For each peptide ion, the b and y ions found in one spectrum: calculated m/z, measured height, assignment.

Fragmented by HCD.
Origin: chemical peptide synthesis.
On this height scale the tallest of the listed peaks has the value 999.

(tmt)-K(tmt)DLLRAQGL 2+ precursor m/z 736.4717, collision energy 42
928.623;110 [b4]
885.515;170 [y8]
815.539;110 [b3]
770.488;999 [y7]
702.455;569 [b2]
670.924;50 [b8^2]
657.404;440 [y6]
642.414;80 [b7^2]
587.428;150 [b1]
578.384;140 [b6^2]
544.320;200 [y5]
542.866;270 [b5^2]
464.815;220 [b4^2]
388.219;20 [y4]
317.182;20 [y3]
189.123;30 [y2]
132.102;80 [y1]

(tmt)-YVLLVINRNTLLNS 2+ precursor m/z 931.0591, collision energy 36
1468.885;150 [y13]
1369.816;240 [y12]
1256.732;210 [y11]
1143.648;240 [y10]
1044.580;180 [y9]
930.623;270 [b6]
878.538;240 [b13^2]
821.516;220 [b12^2]
817.539;470 [b5]
764.974;240 [b11^2]
718.470;559 [b4]
708.432;180 [b10^2]
657.908;60 [b9^2]
605.386;649 [b3]
600.887;110 [b8^2]
492.302;779 [b2]
393.234;999 [b1]
333.177;30 [y3]
220.093;60 [y2]

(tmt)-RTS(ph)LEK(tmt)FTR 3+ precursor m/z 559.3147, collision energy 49
780.493;40 [y4]
511.813;30 [y6^2]
487.319;120 [b2]
455.271;30 [y5^2]
423.235;80 [y3]
390.750;110 [y4^2]
386.271;190 [b1]
276.167;120 [y2]
244.163;30 [b2^2]
212.121;30 [y3^2]
193.639;80 [b1^2]
175.119;999 [y1]

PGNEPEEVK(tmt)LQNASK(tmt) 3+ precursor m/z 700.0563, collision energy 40
1246.788;70 [y7]
1001.055;90 [y14^2]
972.544;50 [y13^2]
915.522;40 [y12^2]
889.530;290 [y6]
851.001;739 [y11^2]
802.475;150 [y10^2]
776.446;280 [y5]
753.305;30 [b7]
737.953;190 [y9^2]
673.432;240 [y8^2]
648.388;450 [y4]
623.898;280 [y7^2]
605.319;20 [b9^2]
534.345;310 [y3]
495.220;20 [b5]
463.308;360 [y2]
398.167;370 [b4]
376.276;450 [y1]
269.124;999 [b3]
155.081;569 [b2]

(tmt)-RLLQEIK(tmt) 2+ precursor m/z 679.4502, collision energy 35
982.625;350 [b6]
972.629;659 [y6]
869.541;659 [b5]
859.545;280 [y5]
746.461;240 [y4]
740.498;120 [b4]
618.402;240 [y3]
612.439;90 [b3]
499.355;110 [b2]
491.816;50 [b6^2]
489.360;679 [y2]
435.274;80 [b5^2]
386.271;639 [b1]
376.276;999 [y1]

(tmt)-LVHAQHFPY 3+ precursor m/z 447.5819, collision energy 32
915.536;30 [b6]
778.477;999 [b5]
650.419;420 [b4]
579.382;310 [b3]
531.806;130 [b7^2]
458.272;729 [b6^2]
442.323;460 [b2]
426.202;40 [y3]
389.742;440 [b5^2]
343.254;170 [b1]
325.713;100 [b4^2]
290.194;200 [b3^2]
279.134;959 [y2]
182.081;30 [y1]